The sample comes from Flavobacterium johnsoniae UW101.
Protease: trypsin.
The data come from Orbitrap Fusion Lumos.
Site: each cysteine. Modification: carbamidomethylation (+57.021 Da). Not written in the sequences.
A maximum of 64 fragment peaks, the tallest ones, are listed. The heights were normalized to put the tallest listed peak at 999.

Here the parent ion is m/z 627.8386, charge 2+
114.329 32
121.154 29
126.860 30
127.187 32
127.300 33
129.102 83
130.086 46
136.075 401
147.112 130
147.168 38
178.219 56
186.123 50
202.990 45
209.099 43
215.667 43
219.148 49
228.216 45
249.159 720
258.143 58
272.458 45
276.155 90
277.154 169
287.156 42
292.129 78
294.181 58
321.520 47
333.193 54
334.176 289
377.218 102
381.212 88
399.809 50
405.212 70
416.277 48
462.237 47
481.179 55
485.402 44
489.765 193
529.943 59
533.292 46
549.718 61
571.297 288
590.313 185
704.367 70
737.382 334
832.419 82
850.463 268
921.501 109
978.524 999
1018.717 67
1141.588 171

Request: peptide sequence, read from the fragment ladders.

Precursor (2+) at m/z 627.8386: neutral mass 1253.663 Da.

y series, reading in from the C-terminus, initial value water plus a proton (19.018):
y1 147.112: +128.094 = K
y2 276.155: +129.043 = E
y4 533.292: +257.137 = a gap consistent with E + K, or R + T
y5 590.313: +57.021 = G
y6 737.382: +147.069 = F
y7 850.463: +113.081 = L/I
y8 921.501: +71.038 = A
y9 978.524: +57.023 = G
y10 1141.588: +163.064 = Y
The whole peptide (MH+) lies 113.08 above the last y ion, matching L/I

b ladder as read from the N-terminus, with a proton (1.007) as the base:
b2 277.154: +276.147 = a gap consistent with L/I + Y
b3 334.176: +57.022 = G
b4 405.212: +71.036 = A

The steps fix LYGALFG[gap 257.137]EK, where a mass stands for residues that they leave open. L is written for L/I.

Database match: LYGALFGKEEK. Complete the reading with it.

The gap of 257.137 is KE, calculated 257.138.
Calculated mass 1253.666 Da; observed 1253.663 Da.

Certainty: confident, 99%
Peak assignments: 978.524 = y9 | 249.159 = a2 | 136.075 = Y immonium | 737.382 = y6 | 334.176 = b3 | 571.297 = y10^2 | 850.463 = y7 | 489.765 = y9^2 | 590.313 = y5 | 1141.588 = y10 | 277.154 = b2 | 147.112 = y1 | 921.501 = y8 | 377.218 = a4 | 276.155 = y2 | 129.102 = y1-H2O | 292.129 = YGA internal | 405.212 = b4 | 258.143 = y2-H2O | 333.193 = FGK internal | 186.123 = GK internal | 462.237 = FGKE internal | 533.292 = y4 | 130.086 = y1-NH3